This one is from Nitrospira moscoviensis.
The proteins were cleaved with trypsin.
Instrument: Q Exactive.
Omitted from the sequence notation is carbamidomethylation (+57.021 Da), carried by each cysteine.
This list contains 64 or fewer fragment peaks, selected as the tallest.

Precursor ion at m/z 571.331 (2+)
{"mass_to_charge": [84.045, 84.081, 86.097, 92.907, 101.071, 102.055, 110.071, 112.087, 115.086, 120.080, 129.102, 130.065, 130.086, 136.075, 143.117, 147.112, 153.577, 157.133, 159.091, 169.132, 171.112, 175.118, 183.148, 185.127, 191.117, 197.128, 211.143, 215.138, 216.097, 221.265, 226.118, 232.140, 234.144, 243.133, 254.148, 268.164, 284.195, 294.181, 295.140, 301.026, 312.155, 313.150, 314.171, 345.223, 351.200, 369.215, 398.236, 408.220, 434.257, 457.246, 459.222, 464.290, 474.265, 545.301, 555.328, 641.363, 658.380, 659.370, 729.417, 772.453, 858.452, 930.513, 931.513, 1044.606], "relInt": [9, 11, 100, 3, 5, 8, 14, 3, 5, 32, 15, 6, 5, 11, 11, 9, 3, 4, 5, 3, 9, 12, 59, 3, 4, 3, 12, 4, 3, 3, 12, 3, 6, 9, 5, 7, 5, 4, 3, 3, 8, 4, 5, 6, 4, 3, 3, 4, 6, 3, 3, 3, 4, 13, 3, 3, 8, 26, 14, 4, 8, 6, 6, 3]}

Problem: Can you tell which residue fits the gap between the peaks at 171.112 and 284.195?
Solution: Spacing 113.083 -> leucine or isoleucine (L/I), residue mass 113.084.

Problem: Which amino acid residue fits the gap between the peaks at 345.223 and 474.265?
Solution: The step is 129.042; glutamate (E) has residue mass 129.043 and matches it.

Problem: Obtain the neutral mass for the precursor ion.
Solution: Evaluating 2 × (m/z − 1.00728) gives 1140.647 Da.

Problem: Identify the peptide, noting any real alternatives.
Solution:
  GLLEAIAEIGR (high, 99%)

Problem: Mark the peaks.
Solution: {"84.05": "imm E-H2O", "86.10": "imm L/I", "102.06": "imm E", "112.09": "imm R-NH3", "143.12": "a2", "171.11": "b2", "175.12": "y1", "232.14": "y2", "284.20": "b3", "314.17": "int LEA", "345.22": "y3", "474.27": "y4", "545.30": "y5", "641.36": "y6-NH3", "658.38": "y6", "729.42": "y7"}

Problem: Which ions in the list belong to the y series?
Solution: y1, y2, y3, y4, y5, y6 and y7.

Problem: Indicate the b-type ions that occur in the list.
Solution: b2 and b3.

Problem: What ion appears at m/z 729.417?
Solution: The peak at m/z 729.417 is assigned to y7, which represents the last 7 residues (AIAEIGR), charge 1+.